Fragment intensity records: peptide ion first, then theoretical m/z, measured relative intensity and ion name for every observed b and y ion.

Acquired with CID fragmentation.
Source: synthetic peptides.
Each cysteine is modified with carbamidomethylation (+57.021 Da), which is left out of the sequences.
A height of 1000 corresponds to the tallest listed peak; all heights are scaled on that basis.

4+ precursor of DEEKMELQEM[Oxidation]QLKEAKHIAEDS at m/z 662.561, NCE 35
809.72[1000] "b20+++",
822.90[957] "y14++",
758.38[618] "y13++",
758.71[618] "y19+++",
801.72[492] "y20+++",
743.03[307] "b18+++",
762.30[253] "b6",
629.32[234] "y16+++",
870.43[229] "y8",
886.93[167] "y15++",
760.83[155] "b12++",
245.08[127] "b2",
591.62[117] "y15+++",
875.38[116] "b7",
716.01[100] "y18+++",
620.83[98] "y11++",
889.40[94] "b14++",
566.74[91] "b9++",
502.21[73] "b4",
502.22[73] "b8++",
799.39[73] "y7",
221.08[67] "y2",
943.47[63] "y16++",
824.88[56] "b13++",
564.29[55] "y10++",
500.24[51] "y9++",
534.24[48] "y5",
704.29[46] "b11++",
435.72[46] "y8++",
1073.51[46] "y18++",
421.16[38] "y4",
374.12[37] "b3",
550.26[37] "b13+++",
593.27[36] "b14+++",
924.92[36] "b15++",
671.30[35] "y6",
999.47[35] "y9",
1003.44[34] "b8",
438.19[29] "b7++",
684.86[28] "y12++",
672.33[24] "y17+++",
350.12[23] "y3",
988.97[20] "b16++",
381.65[20] "b6++",
414.22[19] "y11+++",
400.20[18] "y7++",
1007.99[16] "y17++",
1057.50[14] "b17++",
1149.56[13] "b19++",
376.53[9] "y10+++",
1132.48[8] "b9",
336.15[6] "y6++",
267.14[6] "y7+++",
317.13[6] "b5++",
1520.66[5] "b12",
1127.57[5] "y10",
333.83[4] "y9+++",
1240.65[4] "y11",
1279.52[3] "b10",
1407.58[1] "b11",
1271.59[1] "b21++",
1266.60[1] "y21++"

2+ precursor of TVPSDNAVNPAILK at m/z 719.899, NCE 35
619.84[1000] "y12++",
1238.67[24] "y12",
655.41[22] "y6",
754.48[15] "y7",
541.37[11] "y5",
939.56[10] "y9",
685.32[8] "b7",
1179.60[6] "b12",
784.38[6] "b8",
898.43[6] "b9",
614.28[6] "b6",
260.20[5] "y2",
669.37[5] "y13++",
1292.68[4] "b13",
373.28[4] "y3",
825.52[4] "y8",
1066.52[4] "b11",
571.31[3] "y11++",
500.24[3] "b5",
444.32[2] "y4",
1141.62[2] "y11",
1054.59[2] "y10",
298.18[2] "b3",
470.28[1] "y9++",
995.48[1] "b10",
385.21[1] "b4",
413.26[1] "y8++",
201.12[1] "b2"

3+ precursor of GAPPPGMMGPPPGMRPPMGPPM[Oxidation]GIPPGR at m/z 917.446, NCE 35
1263.11[1000] "y25++",
1214.58[580] "y24++",
977.99[450] "y19++",
1072.03[450] "y21++",
1006.51[419] "y20++",
796.35[175] "b9",
1137.55[169] "y22++",
880.94[158] "y17++",
1163.05[126] "b24++",
739.33[118] "b8",
832.42[112] "y16++",
878.91[97] "b18++",
608.29[93] "b7",
426.25[76] "y4",
840.44[74] "y8",
929.47[64] "y18++",
1288.61[62] "b27++",
477.25[60] "b6",
1166.06[60] "y23++",
955.95[54] "b20++",
660.33[50] "y13++",
990.45[48] "b11",
716.34[44] "b15++",
738.38[44] "y14++",
1319.66[41] "y13",
1106.50[40] "b23++",
323.17[30] "b4",
1144.53[27] "b13",
1260.10[25] "b26++",
1077.99[22] "b22++",
1275.57[20] "b14",
1311.64[19] "y26++",
1087.51[18] "b12",
994.51[18] "y10",
937.49[15] "y9",
596.35[14] "y6",
743.39[14] "y7",
1431.67[13] "b15",
469.25[12] "y9++",
813.39[11] "b17++",
1222.61[11] "y12",
372.20[11] "y7++",
1211.57[8] "b25++",
270.17[8] "y5++",
329.19[7] "y3",
563.28[5] "y11++",
1813.84[4] "b19",
1475.76[4] "y14",
420.22[4] "b5",
420.72[4] "y8++",
539.33[3] "y5",
1663.82[2] "y16"

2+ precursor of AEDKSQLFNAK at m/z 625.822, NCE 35
525.78[1000] "y9++",
807.44[594] "y7",
468.27[201] "y8++",
479.26[200] "y4",
592.35[190] "y5",
772.38[150] "b7",
1104.53[123] "b10",
517.25[120] "b9++",
919.45[114] "b8",
332.19[106] "y3",
1033.49[95] "b9",
1050.56[91] "y9",
590.30[85] "y10++",
720.40[83] "y6",
444.21[78] "b4",
531.24[72] "b5",
552.77[62] "b10++",
659.30[62] "b6",
935.53[50] "y8",
316.11[46] "b3",
218.15[41] "y2",
460.23[31] "b8++",
201.09[27] "b2",
330.15[9] "b6++",
266.12[8] "b5++",
404.22[7] "y7++",
1179.60[7] "y10"

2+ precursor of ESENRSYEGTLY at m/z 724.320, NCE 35
633.78[1000] "b11++",
616.27[406] "b5",
616.28[406] "y10++",
577.24[368] "b10++",
1153.48[336] "b10",
995.41[251] "b8",
295.17[199] "y2",
866.36[141] "b7",
703.30[127] "b6",
582.28[109] "y5",
1052.43[75] "b9",
453.23[72] "y4",
1266.56[71] "b11",
745.34[43] "y6",
551.76[39] "y9++",
1102.52[39] "y9",
396.21[37] "y3",
498.21[31] "b8++",
494.74[27] "y8++",
832.37[25] "y7",
346.12[17] "b3",
1231.56[9] "y10",
460.17[7] "b4",
352.15[7] "b6++",
1318.59[6] "y11",
217.08[4] "b2"

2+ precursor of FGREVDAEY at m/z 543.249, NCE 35
452.71[1000] "b8++",
904.42[884] "b8",
775.37[345] "b7",
182.08[291] "y1",
704.34[197] "b6",
589.31[155] "b5",
361.20[55] "b3",
388.19[52] "b7++",
311.12[51] "y2",
382.16[43] "y3",
497.19[43] "y4",
490.24[40] "b4",
352.67[20] "b6++",
881.40[7] "y7",
596.26[6] "y5",
725.30[6] "y6",
938.42[5] "y8",
205.10[5] "b2",
469.71[2] "y8++",
441.20[1] "y7++",
295.16[1] "b5++"

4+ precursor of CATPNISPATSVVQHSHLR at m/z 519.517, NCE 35
666.36[1000] "y12++",
444.58[261] "y12+++",
511.28[165] "y14+++",
473.59[163] "y13+++",
657.30[161] "b6",
544.22[116] "b5",
709.88[113] "y13++",
582.32[60] "y10++",
617.84[54] "y11++",
615.33[48] "y17+++",
744.33[48] "b7",
438.74[44] "y7++",
639.01[33] "y18+++",
649.35[26] "y5",
488.28[24] "y8++",
412.23[24] "y11+++",
512.29[18] "y4",
333.12[14] "b3",
354.86[13] "y9+++",
389.21[13] "y6++",
581.65[12] "y16+++",
531.79[12] "y9++",
232.08[12] "b2",
596.62[11] "b17+++",
841.39[10] "b8",
213.13[10] "y3++",
175.12[9] "y1",
288.20[9] "y2",
430.18[9] "b4",
766.42[8] "y14++",
634.32[8] "b18+++",
549.30[7] "y15+++",
325.18[7] "y5++",
777.41[5] "y6",
171.44[5] "y4+++",
823.44[3] "y15++",
912.42[2] "b9",
1013.47[2] "b10",
217.12[2] "y5+++",
292.83[2] "y7+++",
876.48[1] "y7",
894.43[1] "b17++",
922.49[1] "y17++",
1100.50[1] "b11",
975.55[1] "y8"

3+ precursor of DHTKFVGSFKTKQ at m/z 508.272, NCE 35
688.87[1000] "b12++",
635.86[615] "y11++",
253.09[448] "b2",
585.34[316] "y10++",
795.44[306] "y7",
651.38[132] "y5",
521.29[128] "y9++",
398.22[126] "y7++",
482.24[121] "b4",
376.22[111] "y3",
738.41[97] "y6",
447.76[91] "y8++",
574.30[85] "b10++",
364.69[85] "b6++",
354.14[73] "b3",
728.37[73] "b6",
624.82[70] "b11++",
369.71[65] "y6++",
147.08[54] "y1",
326.19[53] "y5++",
1041.57[51] "y9",
894.50[48] "y8",
629.30[40] "b5",
275.17[33] "y2",
785.39[32] "b7",
1147.59[22] "b10",
872.43[22] "b8",
1019.49[19] "b9",
393.20[16] "b7++",
315.16[15] "b5++",
704.39[13] "y12++",
241.62[10] "b4++",
510.25[4] "b9++",
504.31[1] "y4",
1248.64[1] "b11"

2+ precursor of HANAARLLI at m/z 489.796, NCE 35
424.25[1000] "b8++",
770.49[739] "y7",
209.10[382] "b2",
841.53[304] "y8",
656.45[170] "y6",
367.71[109] "b7++",
585.41[81] "y5",
311.16[79] "b6++",
394.18[50] "b4",
323.15[42] "b3",
514.37[26] "y4",
847.49[25] "b8",
621.32[23] "b6",
734.41[21] "b7",
465.22[18] "b5",
245.19[6] "y2",
233.11[4] "b5++"

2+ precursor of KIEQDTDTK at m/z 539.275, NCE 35
830.39[1000] "b7",
248.16[548] "y2",
949.45[268] "y8",
836.36[254] "y7",
464.24[202] "y4",
614.31[190] "b5",
707.32[78] "y6",
931.44[66] "b8",
579.26[30] "y5",
371.23[24] "b3",
475.23[20] "y8++",
715.36[17] "b6",
354.16[13] "y6++",
242.19[10] "b2",
358.18[4] "b6++",
363.19[2] "y3"

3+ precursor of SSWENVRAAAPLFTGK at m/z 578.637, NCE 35
780.42[1000] "y14++",
687.38[330] "y13++",
662.39[261] "y6",
536.76[234] "b10++",
622.86[200] "y12++",
331.70[149] "y6++",
516.30[133] "y10++",
501.24[127] "b9++",
733.42[124] "y7",
452.25[66] "y4",
565.33[58] "y5",
565.84[58] "y11++",
430.21[47] "b7++",
465.73[45] "b8++",
367.22[43] "y7++",
804.46[43] "y8",
175.07[38] "b2",
490.19[37] "b4",
1072.52[35] "b10",
823.94[35] "y15++",
875.50[35] "y9",
794.40[35] "b15++",
703.30[35] "b6",
402.73[27] "y8++",
438.25[22] "y9++",
765.89[21] "b14++",
930.44[21] "b8",
641.83[18] "b12++",
1001.48[17] "b9",
361.15[16] "b3",
715.36[13] "b13++",
604.24[12] "b5",
305.18[8] "y3",
859.41[7] "b7",
204.13[6] "y2",
283.17[4] "y5++"

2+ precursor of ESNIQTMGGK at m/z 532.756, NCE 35
621.30[1000] "y6",
493.24[716] "y5",
261.16[177] "y3",
392.20[161] "y4",
848.43[114] "y8",
444.21[102] "b4",
734.39[96] "y7",
424.72[93] "y8++",
468.23[67] "y9++",
217.08[51] "b2",
804.36[47] "b7",
331.12[40] "b3",
572.27[33] "b5",
861.38[27] "b8",
918.40[23] "b9",
204.13[22] "y2",
367.70[17] "y7++",
311.15[13] "y6++",
935.46[7] "y9"

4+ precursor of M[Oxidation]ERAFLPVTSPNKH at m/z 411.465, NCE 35
440.24[1000] "y8++",
293.83[306] "y8+++",
382.69[201] "b6++",
651.29[128] "b5",
496.59[118] "b13+++",
496.78[118] "y9++",
499.27[58] "y13+++",
156.08[52] "y1",
764.38[46] "b6",
431.22[34] "b7++",
495.27[30] "y4",
456.26[28] "y12+++",
683.35[28] "y6",
331.52[27] "y9+++",
342.18[24] "y6++",
504.22[22] "b4",
391.71[21] "y7++",
398.21[21] "y3",
248.14[16] "y4++",
380.55[15] "y10+++",
582.30[14] "y5",
480.75[13] "b8++",
570.31[13] "y10++",
291.65[9] "y5++",
531.28[8] "b9++",
404.22[8] "y11+++",
433.19[7] "b3",
284.17[7] "y2",
252.62[5] "b4++",
228.45[4] "y6+++",
277.09[3] "b2",
261.48[3] "y7+++",
574.79[3] "b10++",
217.10[2] "b3++",
748.40[2] "y13++",
782.42[2] "y7",
194.77[2] "y5+++",
623.32[1] "b11++",
165.76[1] "y4+++",
680.34[1] "b12++",
879.47[1] "y8",
133.41[1] "y3+++",
960.50[1] "b8",
744.39[1] "b13++",
992.55[1] "y9"

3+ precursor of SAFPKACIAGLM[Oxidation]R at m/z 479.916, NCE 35
640.34[1000] "y11++",
566.80[894] "y10++",
492.26[332] "y4",
473.74[173] "b9++",
563.30[167] "y5",
306.14[148] "b3",
438.23[140] "b8++",
282.15[76] "y5++",
159.08[71] "b2",
762.36[51] "b7",
381.68[48] "b7++",
875.44[44] "b8",
435.24[39] "y3",
632.31[37] "b12++",
836.41[34] "y7",
676.38[29] "y6",
418.71[28] "y7++",
322.15[28] "y2",
502.26[27] "b10++",
403.20[19] "b4",
518.28[17] "y9++",
675.85[16] "y12++",
454.23[16] "y8++",
246.63[15] "y4++",
558.80[15] "b11++",
175.12[13] "y1",
338.69[12] "y6++",
602.33[10] "b6",
531.29[8] "b5",
218.12[7] "y3++",
946.48[5] "b9",
1003.50[4] "b10",
301.67[3] "b6++",
907.45[2] "y8",
266.15[2] "b5++",
161.58[1] "y2++"